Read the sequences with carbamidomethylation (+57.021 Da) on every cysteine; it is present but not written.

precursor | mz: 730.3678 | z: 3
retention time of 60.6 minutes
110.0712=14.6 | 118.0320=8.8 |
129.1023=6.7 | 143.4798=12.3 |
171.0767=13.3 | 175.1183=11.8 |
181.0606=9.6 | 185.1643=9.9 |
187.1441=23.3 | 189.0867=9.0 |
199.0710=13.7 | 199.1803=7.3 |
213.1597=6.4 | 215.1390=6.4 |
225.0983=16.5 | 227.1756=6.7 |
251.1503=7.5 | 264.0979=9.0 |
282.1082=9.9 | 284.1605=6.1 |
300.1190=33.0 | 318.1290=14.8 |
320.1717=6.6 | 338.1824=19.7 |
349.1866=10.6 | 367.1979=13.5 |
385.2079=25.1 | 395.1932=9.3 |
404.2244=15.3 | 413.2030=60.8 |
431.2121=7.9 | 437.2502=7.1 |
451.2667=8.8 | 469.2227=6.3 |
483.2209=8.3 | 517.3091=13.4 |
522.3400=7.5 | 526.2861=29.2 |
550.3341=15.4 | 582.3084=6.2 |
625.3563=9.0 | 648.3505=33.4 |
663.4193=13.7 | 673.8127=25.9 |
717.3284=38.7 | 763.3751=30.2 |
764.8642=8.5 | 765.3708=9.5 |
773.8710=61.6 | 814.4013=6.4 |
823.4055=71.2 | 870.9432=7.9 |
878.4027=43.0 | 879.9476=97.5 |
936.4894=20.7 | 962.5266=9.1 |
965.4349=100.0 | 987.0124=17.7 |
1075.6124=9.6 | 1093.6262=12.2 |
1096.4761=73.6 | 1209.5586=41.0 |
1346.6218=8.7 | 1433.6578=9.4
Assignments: 175.1183 -> y1 +R, 404.2244 -> y3 +QT, 517.3091 -> y4 +I, 648.3505 -> y5 +M, 763.3751 -> y6 +D, 878.4027 -> y7 +N(deam), 965.4349 -> y8 +S, 483.2209 -> y8 2+, 1096.4761 -> y9 +M, 1209.5586 -> y10 +L, 1346.6218 -> y11 +H, 673.8127 -> y11 2+, 1433.6578 -> y12 +S, 717.3284 -> y12 2+, 773.8710 -> y13 2+ +L, 823.4055 -> y14 2+ +V, 879.9476 -> y15 2+ +L, 936.4894 -> y16 2+ +I, 987.0124 -> y17 2+ +T, 318.1290 -> b3 +EST, 431.2121 -> b4 +I, 1093.6262 -> b10, 764.8642 -> y13-H2O 2+, 814.4013 -> y14-H2O 2+, 870.9432 -> y15-H2O 2+, 199.0710 -> b2-H2O, 300.1190 -> b3-H2O, 413.2030 -> b4-H2O, 526.2861 -> b5-H2O, 625.3563 -> b6-H2O, 962.5266 -> b9-H2O, 1075.6124 -> b10-H2O, 189.0867 -> a2, 185.1643 -> int(LV-CO), 187.1441 -> int(TI-CO), 199.1803 -> int(IL-CO), 213.1597 -> int(LV), 215.1390 -> int(TI), 225.0983 -> int(SH), 227.1756 -> int(IL), 251.1503 -> int(HL), 320.1717 -> int(LSH-H2O), 338.1824 -> int(LSH), 437.2502 -> int(VLSH), 451.2667 -> int(LSHL), 469.2227 -> int(SHLM), 110.0712 -> immonium H, 765.3708 -> y13-H2O 2+ isotope
Putative peptide: ESTILVLSHLMSN(deam)DMIQTR [secure]
PTMs: deamidation on N13; Elemental formula: C92H157N25O32S2; Precursor mass error: -2.4 ppm; Bonds covered: 16 of 18; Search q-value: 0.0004; Precursor neutral mass: 2188.082 Da; Residues the ladder does not order: E1-S2, Q17-T18

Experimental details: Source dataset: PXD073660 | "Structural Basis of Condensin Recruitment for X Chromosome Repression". The sample analysed here came from Caenorhabditis elegans. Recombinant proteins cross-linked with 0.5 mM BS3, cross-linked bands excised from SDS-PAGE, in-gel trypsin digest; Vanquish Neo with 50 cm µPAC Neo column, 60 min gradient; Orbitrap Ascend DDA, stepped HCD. Enzyme used for proteolysis: trypsin. Which instrument? Orbitrap Ascend.